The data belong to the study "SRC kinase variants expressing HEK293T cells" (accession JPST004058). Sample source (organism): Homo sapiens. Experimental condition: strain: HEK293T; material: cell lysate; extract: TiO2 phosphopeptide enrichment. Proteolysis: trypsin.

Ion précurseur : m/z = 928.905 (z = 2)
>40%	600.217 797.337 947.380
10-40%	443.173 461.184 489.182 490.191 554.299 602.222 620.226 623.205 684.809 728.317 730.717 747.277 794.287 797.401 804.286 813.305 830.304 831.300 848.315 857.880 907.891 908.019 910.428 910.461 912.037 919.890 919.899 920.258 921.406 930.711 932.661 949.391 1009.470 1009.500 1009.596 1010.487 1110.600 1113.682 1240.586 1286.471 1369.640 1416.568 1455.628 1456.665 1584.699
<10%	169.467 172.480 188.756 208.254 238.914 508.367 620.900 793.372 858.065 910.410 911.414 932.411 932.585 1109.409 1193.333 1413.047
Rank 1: [Acetyl]-TEESEETVLY[Phospho]IEHR
How sure: 99%
Other possibilities: none
Modifications: acetylation on the N-terminus and phosphorylation on Y10 | Monoisotopic mass: 1855.7877 Da | Share of listed intensity explained: 41% | Bond coverage: 9 of 13 | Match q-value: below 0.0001 | Protein: Zinc finger protein 574 (ZNF574, Q6ZN55) | Location: 2-15 | Species: Homo sapiens | Order taken from the database: T1-E2, E12-R14
Ion assignments: 461.18 (a4), 489.18 (b4), 554.30 (y4), 600.22 (b5-H2O), 684.81 (y10²⁺), 728.32 (y11²⁺), 747.28 (b6), 797.34 (y5), 830.30 (b7-H2O), 848.32 (b7), 910.41 (y6), 911.41 (y6 isotope), 919.90 (p-H2O²⁺), 947.38 (b8), 1009.50 (y7), 1416.57 (b11), 1455.63 (y11), 1584.70 (y12)